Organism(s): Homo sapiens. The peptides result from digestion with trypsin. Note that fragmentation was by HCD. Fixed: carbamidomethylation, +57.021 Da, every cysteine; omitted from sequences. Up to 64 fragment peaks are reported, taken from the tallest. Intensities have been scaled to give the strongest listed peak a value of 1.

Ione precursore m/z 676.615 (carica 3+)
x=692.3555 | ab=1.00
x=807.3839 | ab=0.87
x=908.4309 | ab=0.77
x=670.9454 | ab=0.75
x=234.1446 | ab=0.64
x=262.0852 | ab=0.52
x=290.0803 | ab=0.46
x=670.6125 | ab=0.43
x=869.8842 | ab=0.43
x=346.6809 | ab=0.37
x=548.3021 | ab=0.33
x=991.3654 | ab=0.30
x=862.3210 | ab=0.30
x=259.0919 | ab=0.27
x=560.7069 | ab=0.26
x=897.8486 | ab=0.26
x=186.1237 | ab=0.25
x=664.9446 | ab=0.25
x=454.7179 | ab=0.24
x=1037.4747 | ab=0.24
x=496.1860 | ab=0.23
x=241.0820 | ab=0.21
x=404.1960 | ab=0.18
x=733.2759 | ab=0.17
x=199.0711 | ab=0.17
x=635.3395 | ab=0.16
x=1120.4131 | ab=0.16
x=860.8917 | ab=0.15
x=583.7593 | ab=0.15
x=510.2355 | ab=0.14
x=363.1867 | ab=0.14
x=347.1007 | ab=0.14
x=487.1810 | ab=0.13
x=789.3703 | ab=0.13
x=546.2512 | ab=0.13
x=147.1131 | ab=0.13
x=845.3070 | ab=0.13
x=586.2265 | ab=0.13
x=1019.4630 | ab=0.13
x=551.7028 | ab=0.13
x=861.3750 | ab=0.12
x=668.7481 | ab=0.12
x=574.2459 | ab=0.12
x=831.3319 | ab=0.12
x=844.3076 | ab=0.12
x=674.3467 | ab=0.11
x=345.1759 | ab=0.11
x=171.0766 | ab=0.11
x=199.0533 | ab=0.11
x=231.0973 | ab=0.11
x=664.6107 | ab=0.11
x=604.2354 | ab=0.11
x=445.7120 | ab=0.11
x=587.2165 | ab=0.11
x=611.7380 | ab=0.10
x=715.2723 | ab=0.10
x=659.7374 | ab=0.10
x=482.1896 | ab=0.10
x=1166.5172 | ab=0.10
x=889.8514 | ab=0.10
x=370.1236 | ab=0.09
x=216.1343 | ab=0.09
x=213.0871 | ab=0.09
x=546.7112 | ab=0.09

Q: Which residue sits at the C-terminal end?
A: Lysine, written K.

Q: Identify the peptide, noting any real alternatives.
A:
1. CEGKEEEEETDGSGKESK, very strong, 99%

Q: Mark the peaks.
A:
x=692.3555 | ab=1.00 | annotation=y7
x=807.3839 | ab=0.87 | annotation=y8
x=908.4309 | ab=0.77 | annotation=y9
x=670.9454 | ab=0.75 | annotation=prec-NH3+++
x=234.1446 | ab=0.64 | annotation=y2
x=262.0852 | ab=0.52 | annotation=a2
x=290.0803 | ab=0.46 | annotation=b2
x=670.6125 | ab=0.43 | annotation=prec-H2O+++
x=869.8842 | ab=0.43 | annotation=y16++
x=346.6809 | ab=0.37 | annotation=y7++
x=548.3021 | ab=0.33 | annotation=y5
x=991.3654 | ab=0.30 | annotation=b8
x=862.3210 | ab=0.30 | annotation=b7
x=259.0919 | ab=0.27 | annotation=int EE
x=560.7069 | ab=0.26 | annotation=b9++
x=897.8486 | ab=0.26 | annotation=b16++
x=186.1237 | ab=0.25 | annotation=int GK
x=664.9446 | ab=0.25 | annotation=?
x=454.7179 | ab=0.24 | annotation=y9++
x=1037.4747 | ab=0.24 | annotation=y10
x=496.1860 | ab=0.23 | annotation=b8++
x=241.0820 | ab=0.21 | annotation=int EE-H2O
x=404.1960 | ab=0.18 | annotation=y8++
x=733.2759 | ab=0.17 | annotation=b6
x=199.0711 | ab=0.17 | annotation=?
x=635.3395 | ab=0.16 | annotation=y6
x=1120.4131 | ab=0.16 | annotation=b9
x=860.8917 | ab=0.15 | annotation=?
x=583.7593 | ab=0.15 | annotation=y11++
x=510.2355 | ab=0.14 | annotation=y10-H2O++
x=363.1867 | ab=0.14 | annotation=y3
x=347.1007 | ab=0.14 | annotation=b3
x=487.1810 | ab=0.13 | annotation=b8-H2O++
x=789.3703 | ab=0.13 | annotation=y8-H2O
x=546.2512 | ab=0.13 | annotation=?
x=147.1131 | ab=0.13 | annotation=y1
x=845.3070 | ab=0.13 | annotation=b7-NH3
x=586.2265 | ab=0.13 | annotation=b5-H2O
x=1019.4630 | ab=0.13 | annotation=y10-H2O
x=551.7028 | ab=0.13 | annotation=b9-H2O++
x=861.3750 | ab=0.12 | annotation=y16-NH3++
x=668.7481 | ab=0.12 | annotation=b11++
x=574.2459 | ab=0.12 | annotation=?
x=831.3319 | ab=0.12 | annotation=?
x=844.3076 | ab=0.12 | annotation=b7-H2O
x=674.3467 | ab=0.11 | annotation=y7-H2O
x=345.1759 | ab=0.11 | annotation=y3-H2O
x=171.0766 | ab=0.11 | annotation=?
x=199.0533 | ab=0.11 | annotation=?
x=231.0973 | ab=0.11 | annotation=int ET
x=664.6107 | ab=0.11 | annotation=?
x=604.2354 | ab=0.11 | annotation=b5
x=445.7120 | ab=0.11 | annotation=y9-H2O++
x=587.2165 | ab=0.11 | annotation=b5-NH3
x=611.7380 | ab=0.10 | annotation=?
x=715.2723 | ab=0.10 | annotation=b6-H2O
x=659.7374 | ab=0.10 | annotation=b11-H2O++
x=482.1896 | ab=0.10 | annotation=?
x=1166.5172 | ab=0.10 | annotation=y11
x=889.8514 | ab=0.10 | annotation=?
x=370.1236 | ab=0.09 | annotation=?
x=216.1343 | ab=0.09 | annotation=y2-H2O
x=213.0871 | ab=0.09 | annotation=int ET-H2O
x=546.7112 | ab=0.09 | annotation=?

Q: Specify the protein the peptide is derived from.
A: Chromodomain-helicase-DNA-binding protein 7 (CHD7, Q9P2D1), residues 2187 to 2204.

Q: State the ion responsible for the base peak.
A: At m/z 692.3555: y7, corresponding to the last 7 residues (GSGKESK), charge 1+.

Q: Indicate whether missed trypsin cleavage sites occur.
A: Cleavage was missed after K4 and K15, for a total of 2.

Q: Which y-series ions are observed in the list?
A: y1, y2, y3, y5, y6, y7, y8, y9, y10, y11 and y16.